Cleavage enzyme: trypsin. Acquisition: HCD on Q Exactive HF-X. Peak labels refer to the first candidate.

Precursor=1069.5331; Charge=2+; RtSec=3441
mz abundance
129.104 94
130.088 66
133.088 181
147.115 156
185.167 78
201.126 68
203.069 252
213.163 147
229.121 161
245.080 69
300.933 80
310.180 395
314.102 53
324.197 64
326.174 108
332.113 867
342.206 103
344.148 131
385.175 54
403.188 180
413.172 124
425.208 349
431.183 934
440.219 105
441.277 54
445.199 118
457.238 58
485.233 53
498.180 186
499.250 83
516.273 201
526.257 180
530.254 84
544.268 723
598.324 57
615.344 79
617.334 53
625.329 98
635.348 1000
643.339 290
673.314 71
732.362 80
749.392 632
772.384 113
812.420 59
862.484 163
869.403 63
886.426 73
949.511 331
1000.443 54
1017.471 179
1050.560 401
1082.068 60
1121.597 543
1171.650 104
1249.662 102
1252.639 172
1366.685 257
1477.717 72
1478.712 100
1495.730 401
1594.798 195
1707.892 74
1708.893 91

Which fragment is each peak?
y1-H2O = 129.104 | y1-NH3 = 130.088 | y1 = 147.115 | internal VL-CO = 185.167 | internal SI = 201.126 | b2 = 203.069 | internal VL = 213.163 | internal EV = 229.121 | internal DE = 245.080 | y2 = 310.180 | b3-H2O = 314.102 | internal EVL-H2O = 324.197 | internal PID = 326.174 | b3 = 332.113 | internal EVL = 342.206 | internal DEV = 344.148 | a4 = 403.188 | b4-H2O = 413.172 | y3 = 425.208 | b4 = 431.183 | internal NPID = 440.219 | internal EVLV = 441.277 | internal DEVL = 457.238 | a5 = 516.273 | b5-H2O = 526.257 | b5 = 544.268 | a6 = 615.344 | y5-H2O = 617.334 | b6-H2O = 625.329 | y5 = 635.348 | b6 = 643.339 | y6-NH3 = 732.362 | y6 = 749.392 | b7 = 772.384 | y7 = 862.484 | b8-NH3 = 869.403 | b8 = 886.426 | y8 = 949.511 | b9-NH3 = 1000.443 | b9 = 1017.471 | y9 = 1050.560 | y10 = 1121.597 | y11 = 1252.639 | y12 = 1366.685 | y13-H2O = 1477.717 | y13-NH3 = 1478.712 | y13 = 1495.730 | y14 = 1594.798 | y15 = 1707.892 | y15 13C = 1708.893

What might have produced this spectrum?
{"SDEVLVENMATSINPIDYK": "99%"}

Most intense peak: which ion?
The peak at m/z 635.348 comes from y5, that is, the last 5 residues (PIDYK), charge 1+.

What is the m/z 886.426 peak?
The ion at m/z 886.426 is b8, corresponding to the first 8 residues (SDEVLVEN), charge 1+.

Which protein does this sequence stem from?
NADP-dependent oxidoreductase (KIJ07_01170, A0ABS7V0Y9, Leuconostoc gelidum), residues 27 to 45.